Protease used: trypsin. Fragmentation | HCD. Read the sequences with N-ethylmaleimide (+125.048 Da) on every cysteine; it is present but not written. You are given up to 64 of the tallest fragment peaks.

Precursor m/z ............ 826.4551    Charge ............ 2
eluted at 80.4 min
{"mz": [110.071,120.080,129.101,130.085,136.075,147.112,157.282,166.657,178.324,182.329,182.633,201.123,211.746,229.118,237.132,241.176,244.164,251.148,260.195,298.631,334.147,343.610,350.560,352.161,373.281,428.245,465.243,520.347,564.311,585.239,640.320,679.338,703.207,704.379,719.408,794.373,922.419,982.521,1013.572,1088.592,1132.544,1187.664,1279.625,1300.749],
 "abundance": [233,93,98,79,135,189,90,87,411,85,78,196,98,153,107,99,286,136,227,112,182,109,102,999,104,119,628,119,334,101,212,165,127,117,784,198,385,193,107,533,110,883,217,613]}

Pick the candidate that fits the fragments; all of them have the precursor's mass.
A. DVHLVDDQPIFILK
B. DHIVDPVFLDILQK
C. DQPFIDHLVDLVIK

A
Tally of matched b and y ions: 17 for A, 3 for B and 2 for C.

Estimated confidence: very high
Assigned peaks:
110.071,imm(H)
120.080,imm(F)
129.101,y1-H2O
130.085,y1-NH3
147.112,y1
237.132,VH internal
251.148,HL internal
260.195,y2
334.147,b3-H2O
352.161,b3
373.281,y3
465.243,b4
520.347,y4
564.311,b5
640.320,b11++
679.338,b6
719.408,y12++
794.373,b7
922.419,b8
1088.592,y9
1132.544,b10
1187.664,y10
1279.625,b11
1300.749,y11